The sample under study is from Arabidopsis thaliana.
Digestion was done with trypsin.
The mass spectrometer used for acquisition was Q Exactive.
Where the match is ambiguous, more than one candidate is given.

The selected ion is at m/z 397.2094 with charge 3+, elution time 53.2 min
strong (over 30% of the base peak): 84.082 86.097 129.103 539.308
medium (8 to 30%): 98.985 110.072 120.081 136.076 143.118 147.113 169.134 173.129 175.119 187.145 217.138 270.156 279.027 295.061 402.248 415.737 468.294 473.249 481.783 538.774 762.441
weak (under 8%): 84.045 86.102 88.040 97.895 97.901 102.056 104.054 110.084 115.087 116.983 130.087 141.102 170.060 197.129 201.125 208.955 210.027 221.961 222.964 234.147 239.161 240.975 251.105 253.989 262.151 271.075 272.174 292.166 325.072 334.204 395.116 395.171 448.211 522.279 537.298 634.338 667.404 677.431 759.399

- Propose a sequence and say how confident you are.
  - IMDYKHNIR (confidence 99%)

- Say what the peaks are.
  175.119	y1+
402.248	y3+
539.308	y4+
270.156	y4++
667.404	y5+
334.204	y5++
415.737	y6++
473.249	y7++
538.774	y8++
522.279	y4-NH3+
217.138	a2+
84.082	Imm-K-NH3
86.097	Imm-L/I
88.040	Imm-D
104.054	Imm-M
110.072	Imm-H
136.076	Imm-Y

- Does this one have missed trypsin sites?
  missed=1; after K5.